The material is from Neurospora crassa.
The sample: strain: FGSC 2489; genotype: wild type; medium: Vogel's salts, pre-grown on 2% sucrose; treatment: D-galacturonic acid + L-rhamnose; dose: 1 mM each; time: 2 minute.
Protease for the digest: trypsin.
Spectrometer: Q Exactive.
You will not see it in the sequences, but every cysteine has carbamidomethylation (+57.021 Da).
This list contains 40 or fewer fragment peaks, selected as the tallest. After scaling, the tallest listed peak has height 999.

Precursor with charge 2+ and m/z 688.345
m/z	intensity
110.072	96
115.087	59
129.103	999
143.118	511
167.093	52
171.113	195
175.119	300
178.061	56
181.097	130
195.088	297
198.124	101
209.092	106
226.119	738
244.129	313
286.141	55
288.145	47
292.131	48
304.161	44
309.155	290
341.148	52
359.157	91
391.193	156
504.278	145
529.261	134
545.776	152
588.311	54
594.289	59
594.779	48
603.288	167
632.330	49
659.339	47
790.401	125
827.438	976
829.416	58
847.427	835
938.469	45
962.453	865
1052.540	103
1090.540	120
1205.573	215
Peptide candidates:
1. AVDKDGTGQLSER (0.99)
PTMs: none
Elemental formula: C55H94N18O23
Calculated monoisotopic mass: 1374.6739 Da
Explained intensity: 52%
Protein: EF hand domain-containing protein (pef-1, V5IQJ2)
Location: 153-165
Neutral mass: 1374.675 Da
Residues the ladder does not order: A1-V2, T7-G8
Ion assignments: {"y1": 175.119, "y2": 304.161, "y3": 391.193, "y4": 504.278, "y5": 632.330, "y7": 790.401, "y8": 847.427, "y9": 962.453, "y10": 1090.540, "y10++": 545.776, "y11": 1205.573, "y11++": 603.288, "b2": 171.113, "b3": 286.141, "b5": 529.261, "y8-H2O": 829.416, "y11-H2O++": 594.289, "y11-NH3++": 594.779, "a2": 143.118, "internal-DK": 244.129, "internal-DKD": 359.157}